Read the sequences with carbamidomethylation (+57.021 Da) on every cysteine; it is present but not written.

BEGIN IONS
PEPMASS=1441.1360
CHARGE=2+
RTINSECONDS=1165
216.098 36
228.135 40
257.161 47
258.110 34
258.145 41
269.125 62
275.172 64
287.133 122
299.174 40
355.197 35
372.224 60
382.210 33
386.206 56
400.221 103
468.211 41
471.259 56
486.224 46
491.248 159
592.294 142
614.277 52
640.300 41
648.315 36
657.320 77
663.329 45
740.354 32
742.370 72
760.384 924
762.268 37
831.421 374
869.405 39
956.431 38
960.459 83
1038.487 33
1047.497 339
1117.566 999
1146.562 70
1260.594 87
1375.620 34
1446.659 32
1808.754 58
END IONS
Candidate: ATNLAGETESVSDCADNVSEAPATSEQK
P(correct): 99%
Modified residues: only the fixed ones
Chemical formula: C114H185N33O52S
Precursor mass error: +0.3 ppm
Bonds covered: 17 of 27
Protein: Lipopolysaccharide-responsive and beige-like anchor protein (Lrba, Q9ESE1)
Location: 1210-1237
Observed mass: 2880.257 Da
Residues whose order the peaks leave open: A1-N3, G6-E7, T8-V11, S12-C14, S25-E26, Q27-K28
Matched peaks: 275.172 = y2; 491.248 = y4; 592.294 = y5; 663.329 = y6; 760.384 = y7; 831.421 = y8; 960.459 = y9; 1047.497 = y10; 1146.562 = y11; 1260.594 = y12; 1375.620 = y13; 1446.659 = y14; 1808.754 = y17; 287.133 = b3; 400.221 = b4; 471.259 = b5; 657.320 = b7; 257.161 = y2-H2O; 258.145 = y2-NH3; 386.206 = y3-H2O; 742.370 = y7-H2O; 269.125 = b3-H2O; 382.210 = b4-H2O; 640.300 = b7-NH3; 740.354 = b8-H2O; 869.405 = b9-H2O; 956.431 = b10-H2O; 372.224 = a4; 216.098 = internal TN; 228.135 = internal NL; 258.110 = internal EQ; 299.174 = internal NLA; 614.277 = internal PATSEQ

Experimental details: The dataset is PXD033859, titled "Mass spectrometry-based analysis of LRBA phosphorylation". The sample was prepared from Mus musculus. Sample conditions: strain: HEK293T; extract: trypsin digest. The digesting enzyme was trypsin. Measured on Orbitrap Fusion Lumos.